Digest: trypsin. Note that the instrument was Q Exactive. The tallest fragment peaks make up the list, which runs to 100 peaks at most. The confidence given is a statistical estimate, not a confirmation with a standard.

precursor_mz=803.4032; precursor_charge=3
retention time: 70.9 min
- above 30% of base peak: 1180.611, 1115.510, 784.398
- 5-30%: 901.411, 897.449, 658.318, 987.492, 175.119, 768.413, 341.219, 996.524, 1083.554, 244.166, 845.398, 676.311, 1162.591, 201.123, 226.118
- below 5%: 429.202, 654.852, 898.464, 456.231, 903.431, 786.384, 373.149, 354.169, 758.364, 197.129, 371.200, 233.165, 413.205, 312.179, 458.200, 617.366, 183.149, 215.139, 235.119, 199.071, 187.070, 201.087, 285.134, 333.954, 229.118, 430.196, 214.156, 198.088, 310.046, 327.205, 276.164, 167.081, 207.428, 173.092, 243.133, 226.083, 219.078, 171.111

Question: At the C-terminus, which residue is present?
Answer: Arginine, R.

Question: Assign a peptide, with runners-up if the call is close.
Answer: RVDSAEWGVDLPSVEAQLGSHR
Conf.: 0.99
Other contenders: none found

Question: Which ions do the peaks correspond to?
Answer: {"y1": 175.119, "y2": 312.179, "y4": 456.231, "y7": 768.413, "y8": 897.449, "y9": 996.524, "y10": 1083.554, "y11": 1180.611, "b3": 371.200, "b6": 658.318, "b8": 901.411, "b10": 1115.510, "y11-H2O": 1162.591, "int LG": 171.111, "int AE-CO": 173.092, "int AE": 201.087, "int DL-CO": 201.123, "int DL": 229.118, "int EWG": 373.149, "int DLPS": 413.205}

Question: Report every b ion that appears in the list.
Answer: b3, b6, b8 and b10.

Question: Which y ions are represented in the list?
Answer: y1, y2, y4, y7, y8, y9, y10 and y11.

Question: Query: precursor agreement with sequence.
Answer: By calculation the m/z is 803.4033, which means an error of -0.1 ppm.

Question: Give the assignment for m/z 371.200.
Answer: m/z 371.200 is labelled b3, which refers to the first 3 residues (RVD), charge 1+.